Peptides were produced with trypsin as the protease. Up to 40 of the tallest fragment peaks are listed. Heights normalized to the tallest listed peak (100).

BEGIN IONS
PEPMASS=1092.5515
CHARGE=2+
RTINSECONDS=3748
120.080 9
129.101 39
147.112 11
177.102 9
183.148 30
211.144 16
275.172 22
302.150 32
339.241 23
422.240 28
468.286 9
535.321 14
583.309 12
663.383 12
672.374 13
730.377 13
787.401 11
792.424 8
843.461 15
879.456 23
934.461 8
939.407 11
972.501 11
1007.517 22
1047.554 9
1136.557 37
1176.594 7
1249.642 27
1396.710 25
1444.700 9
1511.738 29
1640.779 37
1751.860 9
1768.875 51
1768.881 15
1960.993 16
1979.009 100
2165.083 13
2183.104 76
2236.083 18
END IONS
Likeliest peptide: GFPIKEDFLEQSEQLFGAK selected as M+1 (90%)
Mods: none; Intensity explained: 89%; Neutral mass: 2183.088 Da (M+1 peak)
Annotated peaks: y17 at 1979.009, parent at 2183.104, y15 at 1768.875, y1-H2O at 129.101, y14 at 1640.779, y10 at 1136.557, b3 at 302.150, internal PI-CO at 183.148, y13 at 1511.738, y4 at 422.240, y11 at 1249.642, y12 at 1396.710, y8 at 879.456, internal PIK at 339.241, y9 at 1007.517, y3 at 275.172, internal PI at 211.144, y17-H2O at 1960.993, y5 at 535.321, internal PIKEDF at 730.377, b6 at 672.374, internal PIKED at 583.309, y6 at 663.383, y1 at 147.112, b7 at 787.401, a2 at 177.102, immonium F at 120.080, y15-NH3 at 1751.860, b9 at 1047.554, y7 at 792.424, b8 at 934.461, b10 at 1176.594